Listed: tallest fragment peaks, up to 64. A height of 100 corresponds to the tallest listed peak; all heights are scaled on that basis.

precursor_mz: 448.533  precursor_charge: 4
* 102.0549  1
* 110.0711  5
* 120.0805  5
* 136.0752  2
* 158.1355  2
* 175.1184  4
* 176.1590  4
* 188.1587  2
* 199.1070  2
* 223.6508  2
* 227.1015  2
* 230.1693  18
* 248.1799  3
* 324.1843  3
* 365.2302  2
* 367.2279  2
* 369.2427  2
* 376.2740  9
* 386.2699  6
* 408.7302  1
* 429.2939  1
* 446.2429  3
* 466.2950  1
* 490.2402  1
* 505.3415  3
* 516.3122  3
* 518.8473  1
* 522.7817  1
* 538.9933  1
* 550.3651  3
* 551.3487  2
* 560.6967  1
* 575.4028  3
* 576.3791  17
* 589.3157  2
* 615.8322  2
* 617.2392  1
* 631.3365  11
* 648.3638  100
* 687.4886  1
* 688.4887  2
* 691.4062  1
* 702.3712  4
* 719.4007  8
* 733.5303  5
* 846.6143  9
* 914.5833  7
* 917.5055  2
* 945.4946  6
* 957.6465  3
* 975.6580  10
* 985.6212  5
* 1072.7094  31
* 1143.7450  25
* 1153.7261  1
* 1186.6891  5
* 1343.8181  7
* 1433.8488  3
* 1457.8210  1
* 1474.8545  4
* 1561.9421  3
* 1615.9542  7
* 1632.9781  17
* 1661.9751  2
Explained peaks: y1 (376.2740), y2 (733.5303), y3 (846.6143), y4 (975.6580), y5 (1072.7094), y6 (1143.7450), b1 (386.2699), b3 (648.3638), b4 (719.4007), b5(2+) (408.7302), b6 (945.4946), y4-18 (957.6465), b2-17 (516.3122), b3-17 (631.3365), b4-17 (702.3712), a2 (505.3415), a4 (691.4062), a6 (917.5055), internal PE-28 (199.1070), internal PE (227.1015), imm(E) (102.0549), imm(F) (120.0805), whole tag (230.1693)
Candidate: [+229.1629]-RFDAPEIK[+229.1629]K[+229.1629] - 99%
Modified residues: a TMT 6/10/11-plex tag on the N-terminus, a TMT 6/10/11-plex tag on K8 and a TMT 6/10/11-plex tag on K9
Elemental formula: C74[13C]12H142N17[15N]3O20
Calculated monoisotopic mass: 1790.1023 Da
Bonds covered: 7 of 8
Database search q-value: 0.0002
Source protein: Stress-70 protein, mitochondrial (NEMVEDRAFT_v1g86017, A7RLN7)
Residues: 86-94
Organism: Nematostella vectensis
Measured neutral mass: 1790.103 Da
Order not shown by the fragments: F2-D3

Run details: The biological material was derived from Nematostella vectensis. enzyme=trypsin. Spectrometer: Q Exactive.